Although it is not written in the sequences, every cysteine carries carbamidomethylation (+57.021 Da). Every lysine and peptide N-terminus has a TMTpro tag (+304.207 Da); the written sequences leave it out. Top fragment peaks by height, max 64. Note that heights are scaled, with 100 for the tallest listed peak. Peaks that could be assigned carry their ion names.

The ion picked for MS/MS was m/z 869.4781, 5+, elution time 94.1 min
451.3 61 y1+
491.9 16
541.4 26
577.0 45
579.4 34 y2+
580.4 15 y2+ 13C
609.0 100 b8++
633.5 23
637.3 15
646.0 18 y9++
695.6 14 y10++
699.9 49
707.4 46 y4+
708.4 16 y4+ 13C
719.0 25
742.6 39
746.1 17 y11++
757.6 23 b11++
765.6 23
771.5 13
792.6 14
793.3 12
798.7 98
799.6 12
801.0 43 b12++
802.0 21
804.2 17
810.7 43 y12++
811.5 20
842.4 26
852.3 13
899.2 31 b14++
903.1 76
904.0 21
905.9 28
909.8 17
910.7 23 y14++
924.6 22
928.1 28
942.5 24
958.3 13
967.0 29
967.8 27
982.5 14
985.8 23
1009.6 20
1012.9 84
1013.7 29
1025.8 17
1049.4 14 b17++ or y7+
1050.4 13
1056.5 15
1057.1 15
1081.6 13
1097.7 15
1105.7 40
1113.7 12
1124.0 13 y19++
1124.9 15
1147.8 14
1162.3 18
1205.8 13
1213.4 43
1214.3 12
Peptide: VVEREEAVPEASPVTQAGASVITVETVIQENVGAQK
Match confidence: 90%
Lower-ranked matches: none found
Molecular formula: C176[13C]14H318N46[15N]4O64; Calculated mass: 4342.3517 Da; Share of listed intensity explained: 29%; Precursor neutral mass: 4342.354 Da

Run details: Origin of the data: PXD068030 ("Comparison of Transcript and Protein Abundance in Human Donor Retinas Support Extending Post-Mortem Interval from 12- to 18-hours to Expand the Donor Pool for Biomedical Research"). Source species: Homo sapiens. The study tested whether extending the post-mortem interval from 12 to 18 hours changes transcript and protein abundance in human donor retinas. Paired eyes from 7 donors were used: the right eye retina was preserved at 12 hours and the left eye at 18 hours. Proteins were measured by TMTpro 16-plex quantitative proteomics, with all samples in one multiplex split into high-pH fractions. Sample details: material: retina (macular punch inferior to fovea); mixed in multiplex: post-mortem interval 12 h and 18 h, 7 donors; fraction: high pH fraction 23% acetonitrile. enzyme=trypsin. The mass spectrometer used was Orbitrap Eclipse, with CID as the fragmentation method. Expect fragment mass errors of up to 0.5 m/z.